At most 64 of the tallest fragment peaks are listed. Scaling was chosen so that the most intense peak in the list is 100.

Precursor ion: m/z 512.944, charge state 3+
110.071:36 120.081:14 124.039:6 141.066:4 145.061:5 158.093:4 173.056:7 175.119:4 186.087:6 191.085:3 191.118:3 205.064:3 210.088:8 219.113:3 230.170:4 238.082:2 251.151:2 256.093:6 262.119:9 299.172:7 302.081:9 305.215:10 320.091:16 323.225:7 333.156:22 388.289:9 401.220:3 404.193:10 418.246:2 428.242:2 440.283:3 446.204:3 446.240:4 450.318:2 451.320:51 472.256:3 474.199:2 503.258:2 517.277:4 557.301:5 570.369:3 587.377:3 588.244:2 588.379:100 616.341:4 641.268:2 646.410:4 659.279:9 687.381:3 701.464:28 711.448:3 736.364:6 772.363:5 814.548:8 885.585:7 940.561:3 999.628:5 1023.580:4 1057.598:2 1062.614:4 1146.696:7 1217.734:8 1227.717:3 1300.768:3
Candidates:
1. DGM(ox)AFNALIHK(tmtpro)	0.99
Modifications: oxidation on M3 and a TMTpro tag on K11 | Chemical formula: C62[13C]7H110N16[15N]2O19S | Theoretical neutral mass: 1535.8091 Da | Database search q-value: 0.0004 | From protein: Spectrin beta chain (Sptbn1, A6JQC5) | Residues the ladder does not order: D1-G2
Peaks accounted for: {"y1+ +K(tmtpro)": 451.320, "y2+ +H": 588.379, "y3+ +I": 701.464, "y4+ +L": 814.548, "y5+ +A": 885.585, "y6+ +N": 999.628, "y7+ +F": 1146.696, "y8+ +A": 1217.734, "b2+ +DG": 173.056, "b3+ +M(ox)": 320.091, "y2-H2O+": 570.369, "y9-CH4SO+": 1300.768, "b3-CH4SO+": 256.093, "b3-H2O+": 302.081, "b5-CH4SO+": 474.199, "b6-CH4SO+": 588.244, "b7-CH4SO+": 659.279, "b8-CH4SO+": 772.363, "a2+": 145.061, "internal-NA-CO": 158.093, "internal-NA": 186.087, "internal-AF-CO": 191.118, "internal-GM(ox)": 205.064, "internal-AF": 219.113, "internal-IH": 251.151, "internal-FN": 262.119, "internal-NAL": 299.172, "internal-AFN": 333.156, "internal-AFNA": 404.193, "internal-FNAL": 446.240, "immonium H": 110.071, "immonium F": 120.081, "whole tag": 305.215}

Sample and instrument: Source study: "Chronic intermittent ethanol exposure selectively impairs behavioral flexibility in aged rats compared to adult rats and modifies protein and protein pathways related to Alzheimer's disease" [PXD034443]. The biological material was derived from Rattus norvegicus. Experimental condition: material: hippocampus; time: young adult (8 weeks old at start); tmt mix: ethanol gavage and water gavage rats; fraction: 3. Digestion: trypsin. MS/MS acquired on Q Exactive HF.